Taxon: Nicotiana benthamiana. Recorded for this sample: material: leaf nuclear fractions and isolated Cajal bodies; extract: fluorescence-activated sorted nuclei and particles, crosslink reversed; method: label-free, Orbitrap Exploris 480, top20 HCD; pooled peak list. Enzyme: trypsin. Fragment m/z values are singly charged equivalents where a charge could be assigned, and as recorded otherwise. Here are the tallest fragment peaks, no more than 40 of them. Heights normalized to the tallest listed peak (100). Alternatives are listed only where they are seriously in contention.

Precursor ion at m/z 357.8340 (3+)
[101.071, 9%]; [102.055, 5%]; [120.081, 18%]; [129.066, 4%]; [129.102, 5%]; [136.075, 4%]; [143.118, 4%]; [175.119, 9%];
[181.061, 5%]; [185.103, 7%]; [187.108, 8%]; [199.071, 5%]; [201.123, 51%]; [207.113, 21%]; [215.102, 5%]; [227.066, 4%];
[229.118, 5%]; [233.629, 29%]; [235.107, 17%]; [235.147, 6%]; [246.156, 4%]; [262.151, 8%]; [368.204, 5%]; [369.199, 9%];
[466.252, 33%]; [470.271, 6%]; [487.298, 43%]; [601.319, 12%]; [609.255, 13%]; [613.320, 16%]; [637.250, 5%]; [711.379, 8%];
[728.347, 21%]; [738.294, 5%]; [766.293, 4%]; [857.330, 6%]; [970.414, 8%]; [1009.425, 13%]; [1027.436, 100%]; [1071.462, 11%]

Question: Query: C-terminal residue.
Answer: Arginine, R.

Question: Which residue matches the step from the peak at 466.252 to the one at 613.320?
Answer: The residue matching the gap of 147.068 is phenylalanine (F), residue mass 147.068.

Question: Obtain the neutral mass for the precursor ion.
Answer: Result 1070.480 Da; calc: (m/z − 1.00728) × 3.

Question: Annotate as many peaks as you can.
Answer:
175.119 → y1
369.199 → y3
185.103 → y3++
466.252 → y4
233.629 → y4++
613.320 → y5
728.347 → y6
227.066 → b2-H2O
102.055 → a1
120.081 → immonium F

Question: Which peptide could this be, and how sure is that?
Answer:
1. EDVDFPHGR - 99%